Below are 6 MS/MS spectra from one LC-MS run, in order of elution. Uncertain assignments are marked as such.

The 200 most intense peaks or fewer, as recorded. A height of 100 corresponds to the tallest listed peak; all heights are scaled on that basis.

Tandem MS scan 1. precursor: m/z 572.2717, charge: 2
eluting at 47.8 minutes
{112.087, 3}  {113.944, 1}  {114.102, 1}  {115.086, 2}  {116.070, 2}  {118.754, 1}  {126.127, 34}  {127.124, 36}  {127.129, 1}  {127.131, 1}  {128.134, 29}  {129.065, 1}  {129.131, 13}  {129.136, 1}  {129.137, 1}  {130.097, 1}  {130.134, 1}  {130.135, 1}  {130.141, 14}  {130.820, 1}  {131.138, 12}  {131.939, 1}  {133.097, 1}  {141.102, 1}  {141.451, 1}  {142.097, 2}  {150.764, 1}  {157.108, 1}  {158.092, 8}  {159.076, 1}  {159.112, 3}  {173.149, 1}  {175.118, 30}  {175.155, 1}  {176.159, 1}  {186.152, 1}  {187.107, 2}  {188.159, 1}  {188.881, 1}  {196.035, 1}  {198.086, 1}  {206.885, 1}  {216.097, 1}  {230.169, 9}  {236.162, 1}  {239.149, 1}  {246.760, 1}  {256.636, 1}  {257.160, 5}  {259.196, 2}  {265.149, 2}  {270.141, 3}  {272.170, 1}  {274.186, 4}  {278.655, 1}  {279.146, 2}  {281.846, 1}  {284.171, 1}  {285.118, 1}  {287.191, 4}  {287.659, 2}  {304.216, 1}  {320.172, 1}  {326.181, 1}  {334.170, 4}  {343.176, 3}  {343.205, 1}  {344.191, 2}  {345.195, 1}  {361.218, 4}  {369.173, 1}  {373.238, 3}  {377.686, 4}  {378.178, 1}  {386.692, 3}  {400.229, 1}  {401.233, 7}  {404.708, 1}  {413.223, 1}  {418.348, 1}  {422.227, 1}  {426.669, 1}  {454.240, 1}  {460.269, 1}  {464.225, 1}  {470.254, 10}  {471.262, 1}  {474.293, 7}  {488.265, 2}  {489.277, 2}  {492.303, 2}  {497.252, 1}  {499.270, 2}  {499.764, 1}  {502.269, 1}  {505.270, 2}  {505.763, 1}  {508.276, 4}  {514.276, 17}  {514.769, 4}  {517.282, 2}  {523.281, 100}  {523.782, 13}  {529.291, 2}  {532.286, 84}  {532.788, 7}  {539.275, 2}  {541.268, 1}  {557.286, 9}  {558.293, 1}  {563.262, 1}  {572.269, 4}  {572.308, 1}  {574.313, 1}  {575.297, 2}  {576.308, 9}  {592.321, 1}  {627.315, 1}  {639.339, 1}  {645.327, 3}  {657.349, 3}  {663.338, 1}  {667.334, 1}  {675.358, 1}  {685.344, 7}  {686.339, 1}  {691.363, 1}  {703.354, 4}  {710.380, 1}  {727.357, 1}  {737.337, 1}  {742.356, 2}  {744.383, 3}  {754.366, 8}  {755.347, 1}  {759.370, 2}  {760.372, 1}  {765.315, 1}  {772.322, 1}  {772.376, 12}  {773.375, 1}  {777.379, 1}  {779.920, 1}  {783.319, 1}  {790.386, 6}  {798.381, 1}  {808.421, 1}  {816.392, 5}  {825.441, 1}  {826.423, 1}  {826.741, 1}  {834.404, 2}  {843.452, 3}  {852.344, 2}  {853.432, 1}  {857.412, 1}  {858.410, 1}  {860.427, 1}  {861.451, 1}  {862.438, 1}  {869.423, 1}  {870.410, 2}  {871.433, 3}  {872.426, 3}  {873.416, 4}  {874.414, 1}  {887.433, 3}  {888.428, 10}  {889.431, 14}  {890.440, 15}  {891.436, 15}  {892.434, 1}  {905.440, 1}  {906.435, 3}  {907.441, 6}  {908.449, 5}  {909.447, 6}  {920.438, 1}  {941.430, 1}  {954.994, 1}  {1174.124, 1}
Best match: (tmt)-GNS(ph)SQSVR (prob. 80%); or (tmt)-GNSS(ph)QSVR (prob. 20%)
Peak identities (top candidate): 523.28 precursor-H3PO4 2+, 127.12 reporter ion, 126.13 reporter ion, 175.12 y1, 128.13 reporter ion, 130.14 reporter ion, 523.78 precursor-H3PO4 2+ M+1, 129.13 reporter ion, 772.38 b6-H3PO4, 131.14 reporter ion, 470.25 b3-H3PO4, 230.17 cleaved tag, 576.31 y5, 557.29 b4-H3PO4, 158.09 y1-NH3, 685.34 b5-H3PO4, 401.23 b2, 257.16 y2-NH3, 361.22 y3, 274.19 y2, 287.19 b1, 572.27 precursor 2+, 159.11 SV-CO internal, 112.09 immonium R-NH3, 645.33 y6-H3PO4, 373.24 a2, 759.37 y7-H3PO4, 187.11 SV internal, 344.19 y3-NH3, 852.34 b6-H2O, 489.28 y4, 259.20 a1, 127.13 reporter ion, 216.10 SQ internal, 198.09 SQ-H2O internal, 558.29 b4-H3PO4 M+1, 129.14 reporter ion, 471.26 y4-H2O, 157.11 y1-H2O, 127.13 reporter ion, 129.14 reporter ion, 783.32 b5, 760.37 y7-H3PO4 M+1, 130.14 reporter ion, 343.21 y3-H2O, 563.26 precursor-H2O 2+, 765.32 b5-H2O, 773.38 b6-H3PO4 M+1, 130.13 reporter ion, 345.20 y3-NH3 M+1

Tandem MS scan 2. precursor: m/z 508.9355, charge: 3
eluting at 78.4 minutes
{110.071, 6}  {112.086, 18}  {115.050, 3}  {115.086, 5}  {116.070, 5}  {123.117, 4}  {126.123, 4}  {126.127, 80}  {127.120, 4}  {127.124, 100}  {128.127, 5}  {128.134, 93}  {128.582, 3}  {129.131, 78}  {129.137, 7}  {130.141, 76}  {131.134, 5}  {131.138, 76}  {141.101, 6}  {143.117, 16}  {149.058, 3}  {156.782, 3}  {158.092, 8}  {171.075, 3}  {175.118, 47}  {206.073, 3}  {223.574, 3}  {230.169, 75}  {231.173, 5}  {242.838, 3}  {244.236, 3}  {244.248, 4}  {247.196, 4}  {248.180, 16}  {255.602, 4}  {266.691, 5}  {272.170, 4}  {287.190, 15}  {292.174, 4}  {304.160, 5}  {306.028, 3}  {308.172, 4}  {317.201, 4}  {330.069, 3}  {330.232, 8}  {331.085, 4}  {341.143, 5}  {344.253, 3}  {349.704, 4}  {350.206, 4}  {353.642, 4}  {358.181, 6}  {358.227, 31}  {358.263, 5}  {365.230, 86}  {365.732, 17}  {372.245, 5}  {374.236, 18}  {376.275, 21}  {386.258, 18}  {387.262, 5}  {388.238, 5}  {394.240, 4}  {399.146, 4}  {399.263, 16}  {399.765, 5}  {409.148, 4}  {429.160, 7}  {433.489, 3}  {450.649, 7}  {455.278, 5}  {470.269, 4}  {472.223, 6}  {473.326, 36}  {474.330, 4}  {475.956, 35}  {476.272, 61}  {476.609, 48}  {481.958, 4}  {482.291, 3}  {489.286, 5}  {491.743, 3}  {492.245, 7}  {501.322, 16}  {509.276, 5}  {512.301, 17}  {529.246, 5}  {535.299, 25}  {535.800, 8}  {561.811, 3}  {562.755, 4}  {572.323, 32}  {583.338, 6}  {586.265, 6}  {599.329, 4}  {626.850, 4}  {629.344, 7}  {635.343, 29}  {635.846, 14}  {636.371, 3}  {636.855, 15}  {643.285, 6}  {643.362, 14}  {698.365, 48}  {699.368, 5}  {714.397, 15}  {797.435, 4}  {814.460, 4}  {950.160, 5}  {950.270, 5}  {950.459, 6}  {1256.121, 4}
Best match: (tmt)-GAPGADAGS(ph)K(tmt)R (prob. 99%)
Monoisotopic mass: 1523.7863 Da; Explained intensity: 65%; Bonds covered: 8 of 10
Peak identities: 127.12 reporter ion, 128.13 reporter ion, 365.23 y5-H3PO4 2+, 126.13 reporter ion, 129.13 reporter ion, 131.14 reporter ion, 130.14 reporter ion, 230.17 cleaved tag, 476.27 precursor-H3PO4 3+, 698.37 b6, 476.61 precursor-H3PO4 3+ M+1, 175.12 y1, 358.23 b2, 535.30 y9-H3PO4 2+, 112.09 immonium R-NH3, 365.73 y5-H3PO4 2+ M+1, 512.30 b4, 287.19 b1, 330.23 a2, 535.80 y9-H3PO4 2+ M+1, 158.09 y1-NH3, 129.14 reporter ion, 583.34 b5, 266.69 y2 2+, 128.13 reporter ion, 699.37 b6 M+1, 231.17 cleaved tag M+1, 455.28 b3, 131.13 reporter ion, 341.14 PGAD internal, 126.12 reporter ion, 127.12 reporter ion, 626.85 b10-H3PO4 2+

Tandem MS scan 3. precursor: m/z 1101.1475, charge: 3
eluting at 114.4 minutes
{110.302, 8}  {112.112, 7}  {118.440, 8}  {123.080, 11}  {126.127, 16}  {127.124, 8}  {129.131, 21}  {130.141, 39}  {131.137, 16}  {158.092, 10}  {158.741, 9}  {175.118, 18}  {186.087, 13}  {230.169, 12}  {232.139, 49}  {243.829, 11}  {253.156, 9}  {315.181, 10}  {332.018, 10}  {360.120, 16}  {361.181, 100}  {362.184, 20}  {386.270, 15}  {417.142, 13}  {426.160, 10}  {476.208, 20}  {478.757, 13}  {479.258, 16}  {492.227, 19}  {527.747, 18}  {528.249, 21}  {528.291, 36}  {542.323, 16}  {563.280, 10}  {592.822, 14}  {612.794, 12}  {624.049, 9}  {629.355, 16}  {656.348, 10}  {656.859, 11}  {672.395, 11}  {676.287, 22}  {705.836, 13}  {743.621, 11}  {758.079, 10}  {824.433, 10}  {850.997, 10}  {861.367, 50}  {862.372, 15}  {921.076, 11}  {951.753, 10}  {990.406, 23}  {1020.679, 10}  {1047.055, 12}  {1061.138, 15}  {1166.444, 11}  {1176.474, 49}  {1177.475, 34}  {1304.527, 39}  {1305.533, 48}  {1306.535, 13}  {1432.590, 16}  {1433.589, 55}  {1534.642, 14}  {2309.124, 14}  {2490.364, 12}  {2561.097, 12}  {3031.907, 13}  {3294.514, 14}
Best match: (tmt)-RSS(ph)SAAGGAVAGAGPM(ox)DTGAGAGEEGQAEDEGR (prob. 50%); or (tmt)-RSSS(ph)AAGGAVAGAGPM(ox)DTGAGAGEEGQAEDEGR (prob. 30%); or (tmt)-RS(ph)SSAAGGAVAGAGPM(ox)DTGAGAGEEGQAEDEGR (prob. 20%)
Peak identities (top candidate): 361.18 y3, 861.37 y8, 1176.47 y11, 232.14 y2, 1305.53 y13 M+1, 130.14 reporter ion, 1304.53 y13, 528.29 b10-H3PO4 2+, 1177.48 y11 M+1, 990.41 y9, 676.29 y6, 528.25 b9 2+ M+1, 129.13 reporter ion, 476.21 y4, 362.18 y3 M+1, 492.23 b8 2+, 175.12 y1, 527.75 b9 2+, 126.13 reporter ion, 360.12 PM(ox)D internal, 1432.59 y15, 542.32 b3-H3PO4, 629.36 b4-H3PO4, 131.14 reporter ion, 386.27 b1, 862.37 y8 M+1, 417.14 GPM(ox)D internal, 478.76 b9-H3PO4 2+, 1306.54 y13 M+2, 186.09 GQ internal, 612.79 b11 2+, 230.17 cleaved tag, 158.09 y1-NH3, 656.35 b14-H3PO4 2+, 315.18 b4-H3PO4 2+, 127.12 reporter ion

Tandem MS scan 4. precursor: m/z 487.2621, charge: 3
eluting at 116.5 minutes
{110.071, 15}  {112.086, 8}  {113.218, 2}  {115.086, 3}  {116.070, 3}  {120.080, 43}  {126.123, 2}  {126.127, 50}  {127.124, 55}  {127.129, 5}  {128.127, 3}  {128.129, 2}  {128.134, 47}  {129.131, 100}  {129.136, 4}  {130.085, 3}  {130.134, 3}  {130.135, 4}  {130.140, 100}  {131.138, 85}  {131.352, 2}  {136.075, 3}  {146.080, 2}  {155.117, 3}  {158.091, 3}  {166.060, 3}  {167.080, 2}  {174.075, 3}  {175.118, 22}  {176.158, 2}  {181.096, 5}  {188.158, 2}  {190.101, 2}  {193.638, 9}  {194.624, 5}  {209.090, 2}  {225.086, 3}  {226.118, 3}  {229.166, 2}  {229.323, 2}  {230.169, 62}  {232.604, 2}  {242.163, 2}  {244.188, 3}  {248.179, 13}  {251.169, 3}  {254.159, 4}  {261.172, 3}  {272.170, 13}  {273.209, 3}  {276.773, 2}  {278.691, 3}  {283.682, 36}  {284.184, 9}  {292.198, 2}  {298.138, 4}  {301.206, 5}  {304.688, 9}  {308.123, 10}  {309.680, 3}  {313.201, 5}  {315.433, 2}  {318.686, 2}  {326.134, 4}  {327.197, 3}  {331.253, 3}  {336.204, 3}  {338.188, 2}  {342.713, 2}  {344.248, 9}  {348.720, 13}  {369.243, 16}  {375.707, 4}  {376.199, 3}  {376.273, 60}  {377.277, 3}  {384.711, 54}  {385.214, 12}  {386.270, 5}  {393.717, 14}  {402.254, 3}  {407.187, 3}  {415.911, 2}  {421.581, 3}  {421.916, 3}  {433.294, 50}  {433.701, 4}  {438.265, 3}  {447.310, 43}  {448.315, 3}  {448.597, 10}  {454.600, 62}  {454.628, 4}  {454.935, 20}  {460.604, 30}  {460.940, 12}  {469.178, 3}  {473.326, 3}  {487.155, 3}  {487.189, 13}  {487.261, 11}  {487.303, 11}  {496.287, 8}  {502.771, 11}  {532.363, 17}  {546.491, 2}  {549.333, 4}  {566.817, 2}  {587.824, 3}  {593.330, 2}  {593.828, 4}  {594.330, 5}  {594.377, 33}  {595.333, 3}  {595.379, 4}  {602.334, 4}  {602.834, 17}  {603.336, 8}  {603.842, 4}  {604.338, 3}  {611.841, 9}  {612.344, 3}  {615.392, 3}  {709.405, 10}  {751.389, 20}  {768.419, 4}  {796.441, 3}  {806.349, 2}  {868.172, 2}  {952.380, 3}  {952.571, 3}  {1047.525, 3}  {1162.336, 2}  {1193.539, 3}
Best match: (tmt)-RPT(ph)SDFAK(tmt) (prob. 98%)
Monoisotopic mass: 1458.7638 Da; Explained intensity: 63%; Bonds covered: 7 of 7
Peak identities: 130.14 reporter ion, 129.13 reporter ion, 131.14 reporter ion, 230.17 cleaved tag, 454.60 precursor-H3PO4 3+, 376.27 y1, 127.12 reporter ion, 384.71 b5-H3PO4 2+, 126.13 reporter ion, 128.13 reporter ion, 447.31 y2, 120.08 immonium F, 283.68 b3-H3PO4 2+, 594.38 y3, 454.94 precursor-H3PO4 3+ M+1, 385.21 b5-H3PO4 2+ M+1, 487.26 precursor 3+, 709.41 y4, 284.18 b3-H3PO4 2+ M+1, 193.64 b1 2+, 112.09 immonium R-NH3, 386.27 b1, 127.13 reporter ion, 129.14 reporter ion, 595.38 y3 M+1, 130.14 reporter ion, 433.70 b5 2+, 768.42 b5-H3PO4, 130.13 reporter ion, 796.44 y5, 327.20 b4-H3PO4 2+, 377.28 y1 M+1, 128.13 reporter ion, 448.32 y2 M+1, 242.16 b2 2+, 128.13 reporter ion, 126.12 reporter ion

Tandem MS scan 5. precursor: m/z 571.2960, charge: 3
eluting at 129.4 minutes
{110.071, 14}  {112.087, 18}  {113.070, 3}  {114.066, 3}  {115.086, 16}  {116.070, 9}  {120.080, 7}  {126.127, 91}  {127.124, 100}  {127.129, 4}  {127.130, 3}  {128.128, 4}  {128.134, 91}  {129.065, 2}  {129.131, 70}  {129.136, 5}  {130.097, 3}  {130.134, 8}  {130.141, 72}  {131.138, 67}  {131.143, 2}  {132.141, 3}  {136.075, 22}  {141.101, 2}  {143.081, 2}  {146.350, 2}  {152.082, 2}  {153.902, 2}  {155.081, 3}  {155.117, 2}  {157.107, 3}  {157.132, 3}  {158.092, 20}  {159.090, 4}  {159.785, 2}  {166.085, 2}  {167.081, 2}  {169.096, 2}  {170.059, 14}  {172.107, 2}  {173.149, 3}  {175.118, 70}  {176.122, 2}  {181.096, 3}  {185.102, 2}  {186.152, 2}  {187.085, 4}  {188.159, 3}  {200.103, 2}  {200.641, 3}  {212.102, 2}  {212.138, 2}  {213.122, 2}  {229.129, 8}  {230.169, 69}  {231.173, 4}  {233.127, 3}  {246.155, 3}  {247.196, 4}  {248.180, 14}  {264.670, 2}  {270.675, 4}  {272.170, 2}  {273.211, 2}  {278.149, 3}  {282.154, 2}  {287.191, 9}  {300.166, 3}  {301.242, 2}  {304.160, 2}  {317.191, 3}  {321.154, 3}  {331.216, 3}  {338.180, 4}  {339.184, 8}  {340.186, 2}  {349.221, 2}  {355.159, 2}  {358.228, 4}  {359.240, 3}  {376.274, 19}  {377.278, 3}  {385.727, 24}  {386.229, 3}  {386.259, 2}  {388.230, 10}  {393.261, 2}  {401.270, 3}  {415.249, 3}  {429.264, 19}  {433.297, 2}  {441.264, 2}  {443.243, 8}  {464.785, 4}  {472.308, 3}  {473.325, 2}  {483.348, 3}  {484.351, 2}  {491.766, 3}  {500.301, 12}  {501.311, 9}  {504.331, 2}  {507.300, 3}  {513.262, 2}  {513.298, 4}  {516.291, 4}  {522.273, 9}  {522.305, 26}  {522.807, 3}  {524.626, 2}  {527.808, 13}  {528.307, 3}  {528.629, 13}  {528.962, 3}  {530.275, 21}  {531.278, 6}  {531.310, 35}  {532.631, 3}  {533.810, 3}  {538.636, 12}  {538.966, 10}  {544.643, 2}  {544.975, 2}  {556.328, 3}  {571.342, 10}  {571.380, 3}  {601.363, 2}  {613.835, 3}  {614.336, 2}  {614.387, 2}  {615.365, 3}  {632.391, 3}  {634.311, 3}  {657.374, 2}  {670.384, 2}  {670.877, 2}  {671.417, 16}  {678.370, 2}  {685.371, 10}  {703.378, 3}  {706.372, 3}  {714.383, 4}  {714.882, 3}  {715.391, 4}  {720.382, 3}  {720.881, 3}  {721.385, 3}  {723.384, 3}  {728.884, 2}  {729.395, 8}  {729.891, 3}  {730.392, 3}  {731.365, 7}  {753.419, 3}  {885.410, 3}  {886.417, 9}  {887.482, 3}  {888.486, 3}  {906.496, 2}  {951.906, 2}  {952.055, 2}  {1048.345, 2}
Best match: (tmt)-GQDSS(ph)TRGLLAAAR (prob. 60%); or (tmt)-GQDS(ph)STRGLLAAAR (prob. 35%)
Peak identities (top candidate): 127.12 reporter ion, 128.13 reporter ion, 126.13 reporter ion, 130.14 reporter ion, 175.12 y1, 129.13 reporter ion, 230.17 cleaved tag, 131.14 reporter ion, 530.28 b3, 158.09 y1-NH3, 112.09 immonium R-NH3, 671.42 y7, 538.64 precursor-H3PO4 3+, 538.97 precursor-H3PO4 3+ M+1, 388.23 y4, 287.19 b1, 501.31 y5, 130.13 reporter ion, 229.13 y2-NH3, 531.28 b3 M+1, 129.14 reporter ion, 464.79 y9 2+, 127.13 reporter ion, 128.13 reporter ion, 231.17 cleaved tag M+1, 246.16 y2, 415.25 b2, 300.17 y3-NH3, 132.14 reporter ion M+1, 317.19 y3, 127.13 reporter ion, 157.11 y1-H2O, 613.84 b10-H3PO4 2+, 614.34 b10-H3PO4 2+ M+1, 131.14 reporter ion, 176.12 y1 M+1

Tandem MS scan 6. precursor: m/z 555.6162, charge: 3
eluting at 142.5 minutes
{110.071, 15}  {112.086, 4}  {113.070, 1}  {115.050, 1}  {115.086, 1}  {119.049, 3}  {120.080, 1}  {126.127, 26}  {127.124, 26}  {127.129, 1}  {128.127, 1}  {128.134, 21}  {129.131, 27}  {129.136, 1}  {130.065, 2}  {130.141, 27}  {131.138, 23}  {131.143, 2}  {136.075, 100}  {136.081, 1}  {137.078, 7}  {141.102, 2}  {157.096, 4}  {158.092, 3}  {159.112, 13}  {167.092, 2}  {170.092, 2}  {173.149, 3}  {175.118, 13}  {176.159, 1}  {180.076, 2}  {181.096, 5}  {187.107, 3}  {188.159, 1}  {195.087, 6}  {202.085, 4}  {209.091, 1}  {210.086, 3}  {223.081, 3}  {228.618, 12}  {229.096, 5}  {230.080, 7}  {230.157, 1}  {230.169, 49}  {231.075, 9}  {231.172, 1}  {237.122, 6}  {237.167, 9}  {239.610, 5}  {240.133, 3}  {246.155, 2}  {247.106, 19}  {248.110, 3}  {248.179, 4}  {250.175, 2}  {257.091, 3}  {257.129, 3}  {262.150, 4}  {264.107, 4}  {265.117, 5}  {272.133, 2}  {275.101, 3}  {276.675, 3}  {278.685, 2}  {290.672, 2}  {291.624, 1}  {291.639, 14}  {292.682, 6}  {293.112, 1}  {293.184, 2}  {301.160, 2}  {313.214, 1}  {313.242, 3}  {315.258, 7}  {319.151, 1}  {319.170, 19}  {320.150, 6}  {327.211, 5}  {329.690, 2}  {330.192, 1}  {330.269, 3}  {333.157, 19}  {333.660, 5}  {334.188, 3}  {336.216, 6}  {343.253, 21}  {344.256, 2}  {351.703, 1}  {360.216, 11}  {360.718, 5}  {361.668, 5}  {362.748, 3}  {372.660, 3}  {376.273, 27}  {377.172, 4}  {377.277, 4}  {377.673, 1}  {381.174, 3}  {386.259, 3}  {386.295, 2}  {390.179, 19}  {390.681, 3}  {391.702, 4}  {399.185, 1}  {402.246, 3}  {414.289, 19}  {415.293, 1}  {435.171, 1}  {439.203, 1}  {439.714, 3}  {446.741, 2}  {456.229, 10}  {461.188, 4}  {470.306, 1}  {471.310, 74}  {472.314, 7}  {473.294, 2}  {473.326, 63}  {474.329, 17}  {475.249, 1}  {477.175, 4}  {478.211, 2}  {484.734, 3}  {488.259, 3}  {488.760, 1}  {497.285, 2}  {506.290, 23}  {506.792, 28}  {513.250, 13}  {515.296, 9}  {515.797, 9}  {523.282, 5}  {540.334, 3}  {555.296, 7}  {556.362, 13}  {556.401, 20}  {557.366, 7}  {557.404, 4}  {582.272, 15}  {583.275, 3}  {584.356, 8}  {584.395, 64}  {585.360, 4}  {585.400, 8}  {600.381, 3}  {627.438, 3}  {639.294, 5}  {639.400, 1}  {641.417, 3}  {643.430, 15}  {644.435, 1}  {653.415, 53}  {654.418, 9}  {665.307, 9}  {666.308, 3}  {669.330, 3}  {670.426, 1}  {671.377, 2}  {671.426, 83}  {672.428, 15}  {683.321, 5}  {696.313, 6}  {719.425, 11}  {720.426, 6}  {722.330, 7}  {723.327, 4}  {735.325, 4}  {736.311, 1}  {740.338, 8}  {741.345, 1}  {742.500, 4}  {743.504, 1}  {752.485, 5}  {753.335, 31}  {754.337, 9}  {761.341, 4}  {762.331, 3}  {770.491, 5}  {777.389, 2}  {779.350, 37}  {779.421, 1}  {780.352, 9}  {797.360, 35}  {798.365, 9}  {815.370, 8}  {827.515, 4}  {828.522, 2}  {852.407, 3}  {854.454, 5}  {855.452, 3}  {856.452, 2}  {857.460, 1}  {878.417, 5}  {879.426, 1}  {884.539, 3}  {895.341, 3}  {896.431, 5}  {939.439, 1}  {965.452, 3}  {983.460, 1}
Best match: (tmt)-LAGLSVGGTS(ph)GHGSR (prob. 98%)
Monoisotopic mass: 1663.8246 Da; Explained intensity: 51%; Bonds covered: 13 of 14
Peak identities: 671.43 b5, 471.31 b3, 584.40 b4, 653.42 b5-H2O, 230.17 cleaved tag, 797.36 y9-H3PO4, 129.13 reporter ion, 130.14 reporter ion, 127.12 reporter ion, 126.13 reporter ion, 131.14 reporter ion, 128.13 reporter ion, 343.25 b1, 556.40 a4, 319.17 y3, 414.29 b2, 582.27 y6-H3PO4, 643.43 a5, 672.43 b5 M+1, 110.07 immonium H, 291.64 y6-H3PO4 2+, 159.11 SV-CO internal, 513.25 y5, 175.12 y1, 228.62 y4 2+, 456.23 y4, 798.37 y9-H3PO4 M+1, 654.42 b5-H2O M+1, 585.40 b4 M+1, 740.34 y8-H3PO4, 472.31 b3 M+1, 315.26 a1, 195.09 GH internal, 770.49 b6, 683.32 y7-H3PO4, 896.43 y10-H3PO4, 752.49 b6-H2O, 112.09 immonium R-NH3, 262.15 y2, 157.10 VG internal, 557.40 a4 M+1, 742.50 a6, 827.52 b7, 187.11 SV internal, 583.28 y6-H3PO4 M+1, 158.09 y1-NH3, 884.54 b8, 895.34 y9, 257.13 y5 2+, 167.09 GH-CO internal, 386.30 a2, 828.52 b7 M+1, 301.16 y3-H2O, 344.26 b1 M+1, 131.14 reporter ion, 128.13 reporter ion, 231.17 cleaved tag M+1, 115.05 GG internal, 644.44 a5 M+1, 399.19 y9-H3PO4 2+, 983.46 y11-H3PO4, 415.29 b2 M+1, 129.14 reporter ion, 741.35 y8-H3PO4 M+1, 127.13 reporter ion, 439.20 y4-NH3, 743.50 a6 M+1

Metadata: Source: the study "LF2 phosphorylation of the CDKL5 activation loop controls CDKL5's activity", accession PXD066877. The sample comes from Chlamydomonas reinhardtii. Protease used: trypsin. Fragmentation by HCD.